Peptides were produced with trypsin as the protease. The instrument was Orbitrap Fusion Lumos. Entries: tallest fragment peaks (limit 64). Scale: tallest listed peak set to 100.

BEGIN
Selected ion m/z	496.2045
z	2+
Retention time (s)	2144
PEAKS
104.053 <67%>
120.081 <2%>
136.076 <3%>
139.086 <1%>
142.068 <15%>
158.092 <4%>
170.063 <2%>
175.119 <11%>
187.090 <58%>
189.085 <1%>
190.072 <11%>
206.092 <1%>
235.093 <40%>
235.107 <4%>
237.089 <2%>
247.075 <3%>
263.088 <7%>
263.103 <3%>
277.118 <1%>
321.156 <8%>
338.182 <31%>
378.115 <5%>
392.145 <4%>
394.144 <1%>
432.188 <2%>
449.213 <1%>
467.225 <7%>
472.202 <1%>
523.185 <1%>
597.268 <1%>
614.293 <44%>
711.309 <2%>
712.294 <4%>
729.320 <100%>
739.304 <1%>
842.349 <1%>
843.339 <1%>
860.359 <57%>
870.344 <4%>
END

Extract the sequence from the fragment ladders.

Precursor neutral mass is 990.394 Da (m/z 496.2045, charge state 2+).

y series, read from the C-terminus, starting from water plus a proton (19.018):
y1 175.119: +156.101 = R
y2 338.182: +163.063 = Y
y3 467.225: +129.043 = E
y4 614.293: +147.068 = F
y5 729.320: +115.027 = D
y6 860.359: +131.039 = M
MH+ - last y ion: 131.04 = M

We read the b series from the N-terminus, starting from a proton (1.007):
b2 263.088: +262.081 = possibly D + F, or D + M(+15.99), or M + M
b3 378.115: +115.027 = D

Answer: the peptide is MMDFEYR, with calculated mass 990.394 Da.

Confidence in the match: 99%
Peak annotations:
| m/z | ion |
|---|---|
| 729.320 | y5 |
| 104.053 | immonium M |
| 860.359 | y6 |
| 614.293 | y4 |
| 235.093 | a2 |
| 338.182 | y2 |
| 175.119 | y1 |
| 321.156 | y2-NH3 |
| 467.225 | y3 |
| 263.088 | b2 |
| 378.115 | b3 |
| 392.145 | int. DFE |
| 712.294 | y5-NH3 |
| 235.107 | int. DF-CO |
| 158.092 | y1-NH3 |
| 247.075 | int. MD |
| 263.103 | int. DF |
| 136.076 | immonium Y |
| 120.081 | immonium F |
| 711.309 | y5-H2O |
| 277.118 | int. FE |
| 597.268 | y4-NH3 |
| 843.339 | y6-NH3 |
| 394.144 | int. MDF |
| 842.349 | y6-H2O |
| 523.185 | int. MDFE |
| 449.213 | y3-H2O |